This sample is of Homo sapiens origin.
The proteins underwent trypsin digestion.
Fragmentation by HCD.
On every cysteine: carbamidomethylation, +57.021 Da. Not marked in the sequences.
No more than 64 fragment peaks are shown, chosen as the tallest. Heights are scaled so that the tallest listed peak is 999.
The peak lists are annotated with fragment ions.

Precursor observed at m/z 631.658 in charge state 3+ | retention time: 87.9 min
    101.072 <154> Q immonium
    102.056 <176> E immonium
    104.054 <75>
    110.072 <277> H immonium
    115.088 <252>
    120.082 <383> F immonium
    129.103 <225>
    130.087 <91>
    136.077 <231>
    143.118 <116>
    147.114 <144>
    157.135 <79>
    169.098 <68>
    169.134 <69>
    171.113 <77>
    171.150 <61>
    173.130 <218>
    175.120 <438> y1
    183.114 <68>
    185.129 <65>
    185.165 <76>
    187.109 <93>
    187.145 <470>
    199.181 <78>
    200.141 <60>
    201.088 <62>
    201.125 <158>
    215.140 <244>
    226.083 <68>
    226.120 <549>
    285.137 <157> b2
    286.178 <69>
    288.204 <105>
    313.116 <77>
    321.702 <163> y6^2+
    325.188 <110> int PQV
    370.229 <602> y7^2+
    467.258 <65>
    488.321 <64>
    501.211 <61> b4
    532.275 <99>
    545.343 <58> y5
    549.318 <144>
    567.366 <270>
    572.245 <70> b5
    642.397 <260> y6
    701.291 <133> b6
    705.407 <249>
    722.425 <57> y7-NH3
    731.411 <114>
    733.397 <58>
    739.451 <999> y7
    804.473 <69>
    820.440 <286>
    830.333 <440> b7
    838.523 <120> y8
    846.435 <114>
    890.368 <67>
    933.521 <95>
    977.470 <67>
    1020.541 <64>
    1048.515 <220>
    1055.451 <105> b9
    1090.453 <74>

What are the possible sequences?
HFSEAEEPQVPPAVLSR
Estimated probability: 99%

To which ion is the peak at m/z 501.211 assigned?
The ion b4 gives the peak at m/z 501.211; it corresponds to the first 4 residues (HFSE), charge 1+.

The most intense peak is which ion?
The peak at m/z 739.451 is y7: the last 7 residues (PPAVLSR), charge 1+.

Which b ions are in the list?
b2, b4, b5, b6, b7 and b9.